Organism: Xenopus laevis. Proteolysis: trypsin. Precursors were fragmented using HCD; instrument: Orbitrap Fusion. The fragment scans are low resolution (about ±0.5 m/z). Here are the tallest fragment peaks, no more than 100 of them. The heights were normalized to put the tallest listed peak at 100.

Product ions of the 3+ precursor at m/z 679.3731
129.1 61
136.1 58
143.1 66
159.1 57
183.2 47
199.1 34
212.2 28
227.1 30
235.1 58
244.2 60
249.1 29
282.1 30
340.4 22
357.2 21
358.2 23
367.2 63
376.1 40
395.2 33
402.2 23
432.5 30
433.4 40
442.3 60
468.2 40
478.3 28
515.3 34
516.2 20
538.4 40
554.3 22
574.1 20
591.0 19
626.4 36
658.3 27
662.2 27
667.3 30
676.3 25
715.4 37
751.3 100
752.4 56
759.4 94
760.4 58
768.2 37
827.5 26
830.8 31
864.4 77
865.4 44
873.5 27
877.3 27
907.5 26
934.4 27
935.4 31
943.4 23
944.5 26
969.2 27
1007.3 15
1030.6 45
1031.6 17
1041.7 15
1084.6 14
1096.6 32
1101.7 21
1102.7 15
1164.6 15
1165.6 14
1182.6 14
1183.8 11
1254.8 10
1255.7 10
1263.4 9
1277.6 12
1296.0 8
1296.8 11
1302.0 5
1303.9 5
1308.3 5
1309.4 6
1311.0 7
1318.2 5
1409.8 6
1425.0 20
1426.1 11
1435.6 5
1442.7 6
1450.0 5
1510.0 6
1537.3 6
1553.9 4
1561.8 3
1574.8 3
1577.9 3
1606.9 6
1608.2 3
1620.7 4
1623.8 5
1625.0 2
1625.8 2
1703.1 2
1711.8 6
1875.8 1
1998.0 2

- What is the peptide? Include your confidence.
  RYAVCSALAASALPALIMSK
Estimated probability: 0.99

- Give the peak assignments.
  751.3 = b7; 759.4 = y7; 864.4 = b8; 129.1 = a1 or y1-H2O; 136.1 = imm. Y; 760.4 = y7 13C; 752.4 = b7 13C; 183.2 = y3²⁺; 1030.6 = y10; 865.4 = b8 13C; 538.4 = b11-H2O²⁺; 468.2 = b9²⁺; 376.1 = b7²⁺; 935.4 = b9; 478.3 = y4; 662.2 = y6 or b6-H2O; 907.5 = a9; 827.5 = b17-H2O²⁺; 943.4 = y9; 1101.7 = y11; 1031.6 = y10 13C; 1102.7 = y11 13C; 1164.6 = b12; 1084.6 = y11-NH3; 1165.6 = b12 13C; 1277.6 = b13

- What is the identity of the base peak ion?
  The annotation at m/z 751.3 is b7, which stands for the first 7 residues (RYAVCSA), charge 1+.

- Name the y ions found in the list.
  y3, y4, y7, y9, y10 and y11.

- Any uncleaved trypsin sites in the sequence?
  The number of missed sites is 1: after R1.

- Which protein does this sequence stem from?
  Large ribosomal subunit protein uL4B (rpl4-b, P02385), residues 125 to 144 (shared; other genes: 1).